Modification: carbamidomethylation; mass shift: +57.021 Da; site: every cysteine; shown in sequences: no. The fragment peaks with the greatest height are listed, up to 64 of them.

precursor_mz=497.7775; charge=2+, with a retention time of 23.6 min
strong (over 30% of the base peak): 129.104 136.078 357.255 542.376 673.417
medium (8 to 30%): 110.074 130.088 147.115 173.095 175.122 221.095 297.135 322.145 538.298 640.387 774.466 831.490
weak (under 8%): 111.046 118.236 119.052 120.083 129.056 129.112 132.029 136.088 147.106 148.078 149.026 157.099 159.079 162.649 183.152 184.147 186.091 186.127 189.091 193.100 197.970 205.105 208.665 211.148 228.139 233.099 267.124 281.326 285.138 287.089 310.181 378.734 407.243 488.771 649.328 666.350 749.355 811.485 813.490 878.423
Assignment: YGTMGKPIK
Est. probability: 0.99
Modifications: none; Elemental formula: C45H75N11O12S; Precursor mass error: +8.7 ppm; Explained intensity: 69%; Source protein: Protein argonaute-3 (AGO3, Q9H9G7); Protein positions: 23-31; Measured neutral mass: 993.540 Da; Order not shown by the fragments: G5-K6, P7-I8
Peaks accounted for: 129.104 is y1-H2O; 130.088 is y1-NH3; 136.078 is Imm-Y; 147.115 is y1; 159.079 is internal-GT; 183.152 is internal-PI-CO; 186.127 is internal-GK; 193.100 is a2; 205.105 is internal-TM-CO; 211.148 is internal-PI; 221.095 is b2; 233.099 is internal-TM; 322.145 is b3; 357.255 is y3; 378.734 is y7-H2O^2; 407.243 is y8-H2O^2; 488.771 is precursor-H2O^2; 542.376 is y5; 673.417 is y6; 774.466 is y7; 831.490 is y8

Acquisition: The sample was sourced from Homo sapiens. The fragments were produced by HCD.